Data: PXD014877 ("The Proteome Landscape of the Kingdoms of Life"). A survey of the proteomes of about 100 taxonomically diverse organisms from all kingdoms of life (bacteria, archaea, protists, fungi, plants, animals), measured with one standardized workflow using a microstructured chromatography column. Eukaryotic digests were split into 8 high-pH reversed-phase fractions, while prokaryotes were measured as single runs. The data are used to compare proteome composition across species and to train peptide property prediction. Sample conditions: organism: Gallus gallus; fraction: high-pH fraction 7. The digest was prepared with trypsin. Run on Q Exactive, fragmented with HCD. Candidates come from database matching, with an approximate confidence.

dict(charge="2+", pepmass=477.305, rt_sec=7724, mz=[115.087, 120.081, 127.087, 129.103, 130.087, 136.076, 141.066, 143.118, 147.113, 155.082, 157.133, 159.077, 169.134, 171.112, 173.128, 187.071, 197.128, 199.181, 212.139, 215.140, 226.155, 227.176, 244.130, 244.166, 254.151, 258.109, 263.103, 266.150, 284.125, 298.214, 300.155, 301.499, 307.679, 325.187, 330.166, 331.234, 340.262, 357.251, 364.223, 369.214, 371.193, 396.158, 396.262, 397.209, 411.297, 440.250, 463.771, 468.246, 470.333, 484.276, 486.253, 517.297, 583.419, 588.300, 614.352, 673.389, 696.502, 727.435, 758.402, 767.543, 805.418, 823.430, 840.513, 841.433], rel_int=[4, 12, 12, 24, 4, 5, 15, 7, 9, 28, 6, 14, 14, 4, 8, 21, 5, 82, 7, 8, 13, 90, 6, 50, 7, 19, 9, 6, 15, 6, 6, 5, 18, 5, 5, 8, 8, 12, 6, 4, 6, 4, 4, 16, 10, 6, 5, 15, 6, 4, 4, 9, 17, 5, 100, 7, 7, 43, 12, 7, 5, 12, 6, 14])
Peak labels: y1 147.113; y2 244.166; y3 357.251; y4 470.333; y6 727.435; y6^2 364.223; y7 840.513; b2 227.176; b3 298.214; b4 484.276; y1-18 129.103; y1-17 130.087; y2-18 226.155; a2 199.181; int(LAE(cam)) 371.193
Match: LLAE(cam)LIPK (0.90)
Modified residues: carbamidomethylation on E4; Elemental formula: C45H80N10O12; Calculated monoisotopic mass: 952.5957 Da; Matched intensity: 40%; Cleavages seen: 7 of 7; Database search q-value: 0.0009; From protein: Aldehyde dehydrogenase (aldh3b1, Q7ZU10); Protein positions: 149-156; Taxon: Danio rerio; Neutral mass: 952.595 Da; Stretches of unproven order: none